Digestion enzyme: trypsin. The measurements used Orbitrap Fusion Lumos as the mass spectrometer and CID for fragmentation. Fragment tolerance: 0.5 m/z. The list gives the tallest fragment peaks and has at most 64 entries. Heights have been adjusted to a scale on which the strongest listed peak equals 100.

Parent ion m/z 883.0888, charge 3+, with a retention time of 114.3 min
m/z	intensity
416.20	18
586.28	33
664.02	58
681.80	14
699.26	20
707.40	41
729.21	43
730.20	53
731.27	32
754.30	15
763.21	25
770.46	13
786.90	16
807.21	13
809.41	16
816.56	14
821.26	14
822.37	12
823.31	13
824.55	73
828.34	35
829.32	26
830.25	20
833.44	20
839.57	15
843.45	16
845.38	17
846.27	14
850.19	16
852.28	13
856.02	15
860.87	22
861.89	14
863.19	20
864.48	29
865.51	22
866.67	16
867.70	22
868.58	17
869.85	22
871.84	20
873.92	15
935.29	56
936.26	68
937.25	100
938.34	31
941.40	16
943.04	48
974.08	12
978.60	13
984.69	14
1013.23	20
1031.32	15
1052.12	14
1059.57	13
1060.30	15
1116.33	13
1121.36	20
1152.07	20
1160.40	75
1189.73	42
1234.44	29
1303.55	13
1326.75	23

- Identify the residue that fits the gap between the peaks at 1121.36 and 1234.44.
  Subtraction gives 113.08, which matches the residue mass of leucine or isoleucine (L/I) (113.08).

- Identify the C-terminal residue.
  Arginine (R)

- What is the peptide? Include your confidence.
  (+42.01)-AGVC(+57.02)DM(+15.99)APNFLSPSEDQALGLALGR
ID confidence: 99%

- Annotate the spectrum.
  416.20 (y4) | 586.28 (y6) | 664.02 (y13++) | 707.40 (y14++) | 763.21 (b7) | 770.46 (y8) | 943.04 (y18++) | 978.60 (y19++) | 1031.32 (b19++) | 1052.12 (y20++) | 1121.36 (b10) | 1152.07 (b22++) | 1189.73 (y22++) | 1234.44 (b11) | 1326.75 (y13)

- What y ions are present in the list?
  y4, y6, y8, y13, y14, y18, y19, y20 and y22.